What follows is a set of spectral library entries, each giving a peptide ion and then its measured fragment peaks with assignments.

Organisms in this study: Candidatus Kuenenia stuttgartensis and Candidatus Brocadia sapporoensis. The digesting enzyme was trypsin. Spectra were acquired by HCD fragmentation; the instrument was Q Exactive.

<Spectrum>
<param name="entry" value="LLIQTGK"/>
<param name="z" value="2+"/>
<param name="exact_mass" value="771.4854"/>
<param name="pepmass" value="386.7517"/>
<x>56.051 57.071 69.071 70.066 71.087 72.082 72.254 74.061 84.045 84.082 85.012 86.097 101.072 104.054 110.072 120.082 129.103 130.087 131.119 136.076 147.113 157.135 175.120 185.130 186.124 199.181 204.135 212.104 225.124 227.176 230.116 235.108 242.151 244.166 257.248 287.173 305.183 343.200 415.231 416.216 433.242 528.317 546.327 659.411</x>
<y>1 1 1 6 2 4 1 1 1 7 1 100 2 1 2 4 10 2 2 5 6 1 2 2 1 31 5 1 1 8 1 4 6 2 2 2 18 2 4 5 5 1 11 2</y>
<annotation>"" "" "" "" "" "" "" "Imm-T" "Imm-Q-NH3" "Imm-K-NH3" "" "Imm-L/I" "Imm-Q" "" "" "" "y1-H2O" "y1-NH3" "" "" "y1" "" "" "" "y2-H2O" "a2" "y2" "int. QT-H2O" "" "b2" "int. QT" "" "int. IQ" "" "" "y3-H2O" "y3" "int. IQT" "y4-H2O" "y4-NH3" "y4" "y5-H2O" "y5" "y6"</annotation>
</Spectrum>
Probability: 99%